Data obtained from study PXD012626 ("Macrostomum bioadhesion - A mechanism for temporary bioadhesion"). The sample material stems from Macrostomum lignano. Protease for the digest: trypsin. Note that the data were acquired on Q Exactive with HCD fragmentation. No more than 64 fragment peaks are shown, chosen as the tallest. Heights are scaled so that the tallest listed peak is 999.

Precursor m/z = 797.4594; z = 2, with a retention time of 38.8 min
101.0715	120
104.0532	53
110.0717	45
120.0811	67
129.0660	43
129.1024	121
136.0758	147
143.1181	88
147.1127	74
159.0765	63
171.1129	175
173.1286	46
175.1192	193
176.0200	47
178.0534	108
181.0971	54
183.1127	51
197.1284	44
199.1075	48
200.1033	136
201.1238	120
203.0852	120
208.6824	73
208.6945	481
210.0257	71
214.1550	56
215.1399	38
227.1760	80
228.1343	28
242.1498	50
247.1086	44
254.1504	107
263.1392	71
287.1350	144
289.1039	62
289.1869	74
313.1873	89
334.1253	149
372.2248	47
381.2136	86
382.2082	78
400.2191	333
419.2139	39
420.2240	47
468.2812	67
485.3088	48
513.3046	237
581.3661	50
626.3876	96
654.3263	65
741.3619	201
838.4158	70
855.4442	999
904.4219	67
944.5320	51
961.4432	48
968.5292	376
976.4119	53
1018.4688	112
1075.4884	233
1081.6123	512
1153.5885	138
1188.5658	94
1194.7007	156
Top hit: LSAQIIIPQNQVNR, 0.90
Calculated mass: 1592.8998 Da
Precursor mass error: +2.8 ppm
Identified fragments:
101.0715	120 = immonium Q
104.0532	53 = n/a
110.0717	45 = n/a
120.0811	67 = n/a
129.0660	43 = n/a
129.1024	121 = n/a
136.0758	147 = n/a
143.1181	88 = n/a
147.1127	74 = n/a
159.0765	63 = int. SA
171.1129	175 = n/a
173.1286	46 = a2
175.1192	193 = y1
176.0200	47 = n/a
178.0534	108 = n/a
181.0971	54 = n/a
183.1127	51 = b2-H2O
197.1284	44 = n/a
199.1075	48 = n/a
200.1033	136 = int. AQ
201.1238	120 = b2
203.0852	120 = n/a
208.6824	73 = n/a
208.6945	481 = n/a
210.0257	71 = n/a
214.1550	56 = int. QI-CO
215.1399	38 = n/a
227.1760	80 = int. II
228.1343	28 = int. QV
242.1498	50 = int. QI
247.1086	44 = n/a
254.1504	107 = b3-H2O
263.1392	71 = n/a
287.1350	144 = int. SAQ
289.1039	62 = n/a
289.1869	74 = n/a
313.1873	89 = int. AQI
334.1253	149 = n/a
372.2248	47 = a4
381.2136	86 = n/a
382.2082	78 = b4-H2O
400.2191	333 = b4
419.2139	39 = n/a
420.2240	47 = n/a
468.2812	67 = n/a
485.3088	48 = a5
513.3046	237 = b5
581.3661	50 = n/a
626.3876	96 = b6
654.3263	65 = n/a
741.3619	201 = y6-NH3
838.4158	70 = y7-NH3
855.4442	999 = y7
904.4219	67 = n/a
944.5320	51 = n/a
961.4432	48 = n/a
968.5292	376 = y8
976.4119	53 = n/a
1018.4688	112 = n/a
1075.4884	233 = n/a
1081.6123	512 = y9
1153.5885	138 = n/a
1188.5658	94 = n/a
1194.7007	156 = y10